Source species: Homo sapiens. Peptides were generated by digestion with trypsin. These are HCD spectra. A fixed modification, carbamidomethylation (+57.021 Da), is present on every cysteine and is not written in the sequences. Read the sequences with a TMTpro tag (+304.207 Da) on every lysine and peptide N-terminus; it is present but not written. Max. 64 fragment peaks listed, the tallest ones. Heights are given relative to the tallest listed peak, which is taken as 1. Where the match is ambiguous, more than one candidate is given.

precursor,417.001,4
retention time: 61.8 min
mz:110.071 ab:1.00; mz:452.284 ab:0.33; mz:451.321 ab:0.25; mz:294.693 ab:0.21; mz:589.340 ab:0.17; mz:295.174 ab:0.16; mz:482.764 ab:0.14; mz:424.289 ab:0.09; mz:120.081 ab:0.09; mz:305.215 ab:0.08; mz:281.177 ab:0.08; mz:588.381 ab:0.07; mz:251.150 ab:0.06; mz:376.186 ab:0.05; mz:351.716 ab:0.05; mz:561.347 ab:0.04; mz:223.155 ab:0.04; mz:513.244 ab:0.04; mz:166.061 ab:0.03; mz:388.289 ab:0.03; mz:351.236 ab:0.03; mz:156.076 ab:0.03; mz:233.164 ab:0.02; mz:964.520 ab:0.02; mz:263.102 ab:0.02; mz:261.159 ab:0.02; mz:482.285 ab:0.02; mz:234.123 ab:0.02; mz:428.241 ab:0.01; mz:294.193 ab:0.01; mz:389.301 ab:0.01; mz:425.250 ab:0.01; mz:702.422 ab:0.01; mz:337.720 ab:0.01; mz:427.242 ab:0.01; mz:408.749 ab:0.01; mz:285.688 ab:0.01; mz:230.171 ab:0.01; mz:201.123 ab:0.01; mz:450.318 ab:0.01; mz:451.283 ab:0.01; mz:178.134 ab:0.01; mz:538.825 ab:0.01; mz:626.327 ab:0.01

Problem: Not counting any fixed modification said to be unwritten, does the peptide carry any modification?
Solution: No reportable modification.

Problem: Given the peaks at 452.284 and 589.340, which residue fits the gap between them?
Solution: With a residue mass of 137.059, histidine (H) matches the gap of 137.056.

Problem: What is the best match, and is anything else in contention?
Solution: FHLFDIHK (prob. 0.99)

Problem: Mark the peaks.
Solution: y1 = 451.321; y2 = 588.381; y2++ = 294.693; y3++ = 351.236; y4++ = 408.749; y5++ = 482.285; y6++ = 538.825; b1 = 452.284; b2 = 589.340; b2++ = 295.174; b3 = 702.422; b3++ = 351.716; b4++ = 425.250; b5 = 964.520; b5++ = 482.764; a1 = 424.289; a2 = 561.347; int. HL-CO = 223.155; int. LF-CO = 233.164; int. HL = 251.150; int. LF = 261.159; int. FD = 263.102; int. LFD = 376.186; int. HLFD = 513.244; immonium H = 110.071; immonium F = 120.081; tag ion = 305.215

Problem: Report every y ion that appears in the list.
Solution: y1, y2, y3, y4, y5 and y6.

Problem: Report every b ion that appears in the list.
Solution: b1, b2, b3, b4 and b5.

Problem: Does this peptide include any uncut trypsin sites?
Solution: No missed sites.

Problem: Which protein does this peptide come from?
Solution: Protein O-mannose kinase (POMK, Q9H5K3), residues 304 to 311.